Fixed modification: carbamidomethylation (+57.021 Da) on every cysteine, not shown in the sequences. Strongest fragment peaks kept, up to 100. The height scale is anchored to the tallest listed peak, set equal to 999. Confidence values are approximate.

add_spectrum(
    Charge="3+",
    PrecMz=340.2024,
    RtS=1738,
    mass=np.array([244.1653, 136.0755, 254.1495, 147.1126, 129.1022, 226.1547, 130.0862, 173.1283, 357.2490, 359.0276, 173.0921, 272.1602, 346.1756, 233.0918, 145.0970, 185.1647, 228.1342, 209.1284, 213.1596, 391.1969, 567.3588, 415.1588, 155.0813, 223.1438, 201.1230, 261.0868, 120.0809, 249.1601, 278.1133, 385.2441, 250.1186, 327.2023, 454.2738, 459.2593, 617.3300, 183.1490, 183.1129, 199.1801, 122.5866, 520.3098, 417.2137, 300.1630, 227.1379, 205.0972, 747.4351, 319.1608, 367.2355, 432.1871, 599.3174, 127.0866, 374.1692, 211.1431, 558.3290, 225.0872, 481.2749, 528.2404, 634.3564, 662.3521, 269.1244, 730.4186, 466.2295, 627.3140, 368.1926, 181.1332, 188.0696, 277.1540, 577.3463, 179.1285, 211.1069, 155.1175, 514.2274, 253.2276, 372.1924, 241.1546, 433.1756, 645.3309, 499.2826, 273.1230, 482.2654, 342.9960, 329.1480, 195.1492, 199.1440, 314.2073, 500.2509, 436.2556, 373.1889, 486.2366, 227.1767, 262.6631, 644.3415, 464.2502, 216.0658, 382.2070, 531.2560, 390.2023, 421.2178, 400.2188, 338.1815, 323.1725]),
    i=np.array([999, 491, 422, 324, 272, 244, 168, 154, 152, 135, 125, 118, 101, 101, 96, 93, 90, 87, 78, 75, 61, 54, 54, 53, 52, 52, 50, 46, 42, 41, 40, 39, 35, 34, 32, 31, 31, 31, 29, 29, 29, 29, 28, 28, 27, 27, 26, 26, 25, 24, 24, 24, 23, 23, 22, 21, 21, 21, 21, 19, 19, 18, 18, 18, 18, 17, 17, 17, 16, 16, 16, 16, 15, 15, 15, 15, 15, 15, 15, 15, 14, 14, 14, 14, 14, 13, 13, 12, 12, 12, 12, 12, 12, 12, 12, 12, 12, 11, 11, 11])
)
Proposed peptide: ATVLNYLPK, probability 99%
Molecular formula: C48H79N11O13 | Calculated mass: 1017.5859 Da | Mass error: -0.5 ppm | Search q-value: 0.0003 | Neutral mass: 1017.585 Da | Stretches of unproven order: A1-T2
What each peak is: 147.1126 y1 | 244.1653 y2 | 122.5866 y2²⁺ | 357.2490 y3 | 179.1285 y3²⁺ | 520.3098 y4 | 634.3564 y5 | 747.4351 y6 | 173.0921 b2 | 272.1602 b3 | 385.2441 b4 | 499.2826 b5 | 662.3521 b6 | 129.1022 y1-H2O | 130.0862 y1-NH3 | 226.1547 y2-H2O | 227.1379 y2-NH3 | 617.3300 y5-NH3 | 730.4186 y6-NH3 | 155.0813 b2-H2O | 254.1495 b3-H2O | 367.2355 b4-H2O | 481.2749 b5-H2O | 482.2654 b5-NH3 | 644.3415 b6-H2O | 145.0970 a2 | 173.1283 internal TV-CO | 183.1129 internal TV-H2O | 183.1490 internal LP-CO | 185.1647 internal VL-CO | 201.1230 internal TV | 211.1431 internal LP | 213.1596 internal VL | 228.1342 internal LN | 249.1601 internal YL-CO | 250.1186 internal NY-CO | 277.1540 internal YL | 278.1133 internal NY | 314.2073 internal TVL | 327.2023 internal VLN | 391.1969 internal LNY | 136.0755 Imm-Y

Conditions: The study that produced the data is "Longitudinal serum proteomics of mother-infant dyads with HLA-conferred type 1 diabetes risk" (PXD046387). The analysed material came from Homo sapiens. Experimental condition: material: cord blood serum; clinical group: HLA-conferred type 1 diabetes risk; time: birth. The digestion used trypsin. Peptides were fragmented with HCD and the spectra were recorded on Q Exactive HF.